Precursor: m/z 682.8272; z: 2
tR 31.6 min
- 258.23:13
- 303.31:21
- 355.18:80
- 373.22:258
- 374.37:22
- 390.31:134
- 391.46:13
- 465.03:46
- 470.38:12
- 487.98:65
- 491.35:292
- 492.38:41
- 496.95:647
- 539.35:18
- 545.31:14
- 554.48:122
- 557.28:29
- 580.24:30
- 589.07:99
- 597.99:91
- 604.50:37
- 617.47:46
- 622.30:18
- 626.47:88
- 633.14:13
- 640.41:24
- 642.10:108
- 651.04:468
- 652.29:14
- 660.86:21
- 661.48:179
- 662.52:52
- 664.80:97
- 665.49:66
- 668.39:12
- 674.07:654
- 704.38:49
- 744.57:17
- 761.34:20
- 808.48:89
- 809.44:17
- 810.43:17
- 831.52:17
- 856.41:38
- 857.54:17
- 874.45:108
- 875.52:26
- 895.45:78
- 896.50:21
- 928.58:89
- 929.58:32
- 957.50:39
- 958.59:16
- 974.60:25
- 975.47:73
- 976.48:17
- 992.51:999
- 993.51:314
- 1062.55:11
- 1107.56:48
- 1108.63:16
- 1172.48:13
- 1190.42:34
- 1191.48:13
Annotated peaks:
y2 +QR: 303.31
y3 +S: 390.31
y4 +T: 491.35
y5 +L: 604.50
y6 +G: 661.48
y7 +M(ox): 808.48
y8 +S: 895.45
y9 +P: 992.51
y9 2+: 496.95
y10 +D: 1107.56
y10 2+: 554.48
y11 2+ +S: 597.99
y12 2+ +G: 626.47
b3 +LGS: 258.23
b4 +D: 373.22
b6 +PS: 557.28
b7 +M(ox): 704.38
b8 +G: 761.34
b9 +L: 874.45
b10 +T: 975.47
b11 +S: 1062.55
y9-H2O: 974.60
y11-H2O 2+: 589.07
b4-H2O: 355.18
b6-H2O: 539.35
b9-H2O: 856.41
b10-H2O: 957.50
prec-H2O 2+: 674.07
b4 isotope: 374.37
y3 isotope: 391.46
y4 isotope: 492.38
y6 isotope: 662.52
y7 isotope: 809.44
b9-H2O isotope: 857.54
b9 isotope: 875.52
y8 isotope: 896.50
b10-H2O isotope: 958.59
b10 isotope: 976.48
y9 isotope: 993.51
y10 isotope: 1108.63
Peptide call: LGSDPSM(ox)GLTSQR, confident
Molecular formula: C54H93N17O22S | Monoisotopic mass: 1363.6402 Da | Mass error: -0.2 ppm | Explained intensity: 79% | Stretches of unproven order: Q12-R13

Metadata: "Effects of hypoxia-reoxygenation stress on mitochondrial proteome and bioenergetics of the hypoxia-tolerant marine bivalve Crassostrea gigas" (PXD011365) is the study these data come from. The sample under study is from Magallana gigas. Sample conditions: material: gill mitochondria. Digestion protease: trypsin. Fragmentation was carried out by CID. Fragment masses are of low resolution, good to about 0.5 m/z.